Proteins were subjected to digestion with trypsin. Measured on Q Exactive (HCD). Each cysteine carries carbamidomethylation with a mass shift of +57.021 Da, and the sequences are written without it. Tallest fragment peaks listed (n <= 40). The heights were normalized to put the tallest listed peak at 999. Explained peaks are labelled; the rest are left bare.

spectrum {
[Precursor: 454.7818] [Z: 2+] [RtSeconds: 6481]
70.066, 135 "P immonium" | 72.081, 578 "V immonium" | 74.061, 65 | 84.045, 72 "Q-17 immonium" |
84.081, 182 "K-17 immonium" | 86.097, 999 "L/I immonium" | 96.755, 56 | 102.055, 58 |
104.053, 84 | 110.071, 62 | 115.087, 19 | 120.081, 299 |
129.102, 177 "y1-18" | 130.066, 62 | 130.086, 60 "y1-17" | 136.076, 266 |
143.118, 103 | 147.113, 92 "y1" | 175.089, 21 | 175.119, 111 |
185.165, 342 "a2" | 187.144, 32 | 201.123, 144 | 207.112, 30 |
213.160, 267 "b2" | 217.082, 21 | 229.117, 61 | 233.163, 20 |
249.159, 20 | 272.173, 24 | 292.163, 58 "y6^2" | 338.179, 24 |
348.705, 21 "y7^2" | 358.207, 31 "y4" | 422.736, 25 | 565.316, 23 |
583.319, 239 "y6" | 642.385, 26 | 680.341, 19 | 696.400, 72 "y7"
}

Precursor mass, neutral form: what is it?
Evaluating 2 × (m/z − 1.00728) gives 907.549 Da.

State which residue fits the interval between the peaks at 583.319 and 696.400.
Here the gap is 113.081, a match for leucine or isoleucine (L/I) with its residue mass of 113.084.

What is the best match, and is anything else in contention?
LVLPQGGPK (0.95)

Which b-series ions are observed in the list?
b2.

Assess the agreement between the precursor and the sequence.
Error in ppm: -0.1 (calculated m/z 454.7818).

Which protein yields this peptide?
Sterol carrier protein 2 (TRIADDRAFT_59384, B3S4X7, Trichoplax adhaerens), residues 523 to 531.